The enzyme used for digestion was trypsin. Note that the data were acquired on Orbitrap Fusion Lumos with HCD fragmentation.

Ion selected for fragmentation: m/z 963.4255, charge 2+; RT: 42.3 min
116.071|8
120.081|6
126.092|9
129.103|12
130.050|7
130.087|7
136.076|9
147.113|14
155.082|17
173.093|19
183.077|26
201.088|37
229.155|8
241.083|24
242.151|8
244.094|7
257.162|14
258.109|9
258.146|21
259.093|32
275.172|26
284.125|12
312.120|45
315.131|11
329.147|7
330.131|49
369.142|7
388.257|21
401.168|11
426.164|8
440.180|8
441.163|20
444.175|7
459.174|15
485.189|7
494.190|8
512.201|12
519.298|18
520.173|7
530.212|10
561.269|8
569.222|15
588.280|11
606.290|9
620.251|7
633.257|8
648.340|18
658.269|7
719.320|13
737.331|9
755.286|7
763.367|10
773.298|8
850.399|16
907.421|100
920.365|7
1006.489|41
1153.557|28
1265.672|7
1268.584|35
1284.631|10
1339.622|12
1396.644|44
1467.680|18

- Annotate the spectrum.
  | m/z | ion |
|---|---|
| 120.081 | imm(F) |
| 129.103 | y1-H2O |
| 130.087 | y1-NH3 |
| 147.113 | y1 |
| 173.093 | a2 |
| 183.077 | b2-H2O |
| 201.088 | b2 |
| 241.083 | int. EE-H2O |
| 242.151 | int. IQ |
| 244.094 | int. GAD |
| 257.162 | y2-H2O |
| 258.109 | int. EAG |
| 258.146 | y2-NH3 |
| 259.093 | int. EE |
| 275.172 | y2 |
| 312.120 | b3-H2O |
| 315.131 | int. AGAD |
| 329.147 | int. EAGA |
| 330.131 | b3 |
| 388.257 | y3 |
| 401.168 | int. AEEA |
| 441.163 | b4-H2O |
| 459.174 | b4 |
| 512.201 | b5-H2O |
| 519.298 | y4 |
| 530.212 | b5 |
| 569.222 | b6-H2O |
| 648.340 | y5 |
| 658.269 | b7 |
| 755.286 | b8-H2O |
| 763.367 | y6 |
| 773.298 | b8 |
| 850.399 | y7 |
| 907.421 | y8 |
| 920.365 | b9 |
| 1006.489 | y9 |
| 1153.557 | y10 |
| 1268.584 | y11 |
| 1339.622 | y12 |
| 1396.644 | y13 |
| 1467.680 | y14 |

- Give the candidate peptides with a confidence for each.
  - EAEEAGADFVGSDEMIQK	99%